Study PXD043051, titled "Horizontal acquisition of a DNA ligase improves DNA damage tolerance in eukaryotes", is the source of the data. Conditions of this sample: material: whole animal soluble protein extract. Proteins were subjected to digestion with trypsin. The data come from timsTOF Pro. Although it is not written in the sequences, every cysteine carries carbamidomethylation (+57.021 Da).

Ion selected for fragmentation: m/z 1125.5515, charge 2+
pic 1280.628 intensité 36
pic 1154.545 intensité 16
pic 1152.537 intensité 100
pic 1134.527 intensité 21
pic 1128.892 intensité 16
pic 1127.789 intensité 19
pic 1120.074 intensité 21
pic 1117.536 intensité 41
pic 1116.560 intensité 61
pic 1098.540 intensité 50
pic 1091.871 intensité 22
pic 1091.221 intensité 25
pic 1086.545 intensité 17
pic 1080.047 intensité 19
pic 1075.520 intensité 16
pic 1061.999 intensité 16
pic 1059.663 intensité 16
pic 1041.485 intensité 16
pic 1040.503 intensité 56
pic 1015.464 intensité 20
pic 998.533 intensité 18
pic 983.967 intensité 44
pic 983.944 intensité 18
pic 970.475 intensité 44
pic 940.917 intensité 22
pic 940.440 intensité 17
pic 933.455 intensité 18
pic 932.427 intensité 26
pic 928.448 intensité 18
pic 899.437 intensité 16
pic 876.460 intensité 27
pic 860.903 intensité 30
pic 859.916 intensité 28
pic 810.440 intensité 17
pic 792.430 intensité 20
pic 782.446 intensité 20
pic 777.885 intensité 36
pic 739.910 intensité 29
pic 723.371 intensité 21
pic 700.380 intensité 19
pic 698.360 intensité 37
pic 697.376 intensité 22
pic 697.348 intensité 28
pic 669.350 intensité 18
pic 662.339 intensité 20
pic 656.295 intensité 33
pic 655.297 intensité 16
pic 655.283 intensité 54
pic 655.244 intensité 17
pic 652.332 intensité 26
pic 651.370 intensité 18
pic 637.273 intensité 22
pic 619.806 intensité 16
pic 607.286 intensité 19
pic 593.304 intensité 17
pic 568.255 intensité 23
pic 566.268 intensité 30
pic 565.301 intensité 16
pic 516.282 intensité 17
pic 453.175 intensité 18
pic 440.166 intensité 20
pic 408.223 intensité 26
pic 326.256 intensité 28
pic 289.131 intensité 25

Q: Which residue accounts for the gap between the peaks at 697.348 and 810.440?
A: The residue matching the gap of 113.092 is leucine or isoleucine (L/I), residue mass 113.084.

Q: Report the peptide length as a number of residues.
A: A total of 19 residues.

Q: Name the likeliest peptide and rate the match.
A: GLLSYYLCKPSEALSCFNK (confidence 0.99)

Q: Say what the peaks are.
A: 408.223 is y3; 516.282 is b5-H2O; 568.255 is y4; 637.273 is y5-H2O; 655.283 is y5; 697.348 is b6; 782.446 is a7; 792.430 is b7-H2O; 810.440 is b7; 940.440 is y15(2+); 970.475 is b8; 983.967 is y16(2+); 1040.503 is y17(2+); 1116.560 is prec-H2O(2+); 1134.527 is y10-H2O; 1152.537 is y10; 1280.628 is y11

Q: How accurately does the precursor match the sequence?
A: Theory gives m/z 1125.5503; the error is then +1.1 ppm.

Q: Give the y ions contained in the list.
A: y3, y4, y5, y10, y11, y15, y16 and y17.